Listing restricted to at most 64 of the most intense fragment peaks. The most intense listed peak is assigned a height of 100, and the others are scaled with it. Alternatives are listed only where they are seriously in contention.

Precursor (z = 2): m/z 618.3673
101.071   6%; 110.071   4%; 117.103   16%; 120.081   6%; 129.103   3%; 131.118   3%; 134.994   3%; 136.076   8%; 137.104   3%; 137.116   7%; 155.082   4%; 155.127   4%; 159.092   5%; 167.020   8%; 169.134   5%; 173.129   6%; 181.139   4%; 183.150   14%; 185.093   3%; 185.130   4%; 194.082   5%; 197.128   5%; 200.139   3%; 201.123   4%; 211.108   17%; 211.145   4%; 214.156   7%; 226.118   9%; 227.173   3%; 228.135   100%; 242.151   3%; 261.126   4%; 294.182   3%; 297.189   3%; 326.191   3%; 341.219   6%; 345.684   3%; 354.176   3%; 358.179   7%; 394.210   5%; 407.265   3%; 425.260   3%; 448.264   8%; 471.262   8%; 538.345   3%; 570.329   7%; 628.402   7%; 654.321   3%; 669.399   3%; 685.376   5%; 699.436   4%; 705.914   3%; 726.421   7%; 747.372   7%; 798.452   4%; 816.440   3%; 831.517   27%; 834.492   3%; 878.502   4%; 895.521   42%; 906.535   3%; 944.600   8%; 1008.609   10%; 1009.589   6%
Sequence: VQIPIM[Oxidation]LVGNK[Label:13C(6)15N(2)] 0.99
Mods: oxidation on M6 and a heavy SILAC label on K11
Error: +0.1 ppm
Share of listed intensity explained: 62%
Bonds covered: 8 of 10
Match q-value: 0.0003
Protein's organism: Homo sapiens
Fragment matches: 155.127 = y1+; 326.191 = y3+; 425.260 = y4+; 538.345 = y5+; 685.376 = y6+; 798.452 = y7+; 895.521 = y8+; 448.264 = y8++; 1008.609 = y9+; 228.135 = b2+; 341.219 = b3+; 137.116 = y1-H2O+; 831.517 = y8-CH4SO+; 878.502 = y8-NH3+; 944.600 = y9-CH4SO+; 211.108 = b2-NH3+; 200.139 = a2+; 183.150 = int. IP-CO; 211.145 = int. IP; 214.156 = int. QI-CO; 242.151 = int. QI; 261.126 = int. IM[Oxidation]; 358.179 = int. PIM[Oxidation]; 471.262 = int. IPIM[Oxidation]; 101.071 = immonium Q

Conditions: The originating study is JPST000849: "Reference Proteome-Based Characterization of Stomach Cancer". Species of origin: Homo sapiens. Recorded for this sample: strain: MKN-45; material: cells; health: stomach cancer; fraction: fraction 7. The digestion used trypsin. MS2 spectra: HCD, acquired on Q Exactive.